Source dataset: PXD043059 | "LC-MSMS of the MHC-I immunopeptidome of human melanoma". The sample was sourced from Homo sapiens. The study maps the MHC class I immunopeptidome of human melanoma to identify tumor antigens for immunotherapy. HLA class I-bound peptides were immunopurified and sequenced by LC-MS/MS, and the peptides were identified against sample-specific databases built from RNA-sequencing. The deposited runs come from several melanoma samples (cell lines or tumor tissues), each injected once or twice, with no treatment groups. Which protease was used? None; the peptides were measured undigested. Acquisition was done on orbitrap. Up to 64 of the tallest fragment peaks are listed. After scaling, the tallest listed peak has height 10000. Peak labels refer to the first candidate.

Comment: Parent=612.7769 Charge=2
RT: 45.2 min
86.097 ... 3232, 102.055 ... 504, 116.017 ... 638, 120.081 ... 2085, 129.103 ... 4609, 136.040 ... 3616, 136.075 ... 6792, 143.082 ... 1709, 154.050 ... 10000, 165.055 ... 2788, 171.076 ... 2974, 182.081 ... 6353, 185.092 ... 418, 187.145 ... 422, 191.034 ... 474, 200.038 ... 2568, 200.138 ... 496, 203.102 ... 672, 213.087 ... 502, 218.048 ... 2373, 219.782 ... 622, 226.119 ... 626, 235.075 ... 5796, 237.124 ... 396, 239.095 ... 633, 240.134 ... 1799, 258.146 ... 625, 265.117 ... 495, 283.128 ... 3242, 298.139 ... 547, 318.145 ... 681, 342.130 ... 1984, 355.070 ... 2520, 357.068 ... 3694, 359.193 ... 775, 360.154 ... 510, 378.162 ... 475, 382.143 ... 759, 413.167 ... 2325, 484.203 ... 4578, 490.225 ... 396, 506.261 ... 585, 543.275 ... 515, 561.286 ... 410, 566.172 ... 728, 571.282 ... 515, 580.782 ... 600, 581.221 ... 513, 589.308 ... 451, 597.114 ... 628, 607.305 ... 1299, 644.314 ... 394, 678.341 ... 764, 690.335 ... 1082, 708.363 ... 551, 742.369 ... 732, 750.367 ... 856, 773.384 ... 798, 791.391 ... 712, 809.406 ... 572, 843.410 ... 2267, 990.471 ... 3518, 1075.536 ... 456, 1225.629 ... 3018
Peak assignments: 102.055 immonium E | 120.081 immonium F | 136.075 immonium Y | 171.076 b_2-CH4SO | 182.081 y_1 | 235.075 b_2 | 265.117 y_2-H2O | 283.128 y_2 | 318.145 b_3-CH4SO | 359.193 TEK internal | 382.143 b_3 | 506.261 FTEK internal | 742.369 y_6 | 843.410 y_7 | 990.471 y_8
Top candidate: SM[+15.9949]FTEKTTTY
ID confidence: 99%
Mods: oxidation on M2; Chemical formula: C53H81N11O20S; Explained intensity: 35%; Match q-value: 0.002; Source protein: PHD finger protein 20-like protein 1 (PHF20L1, A8MW92); Observed mass: 1223.539 Da; Order not fixed by the main ion series: S1-M2, E5-T8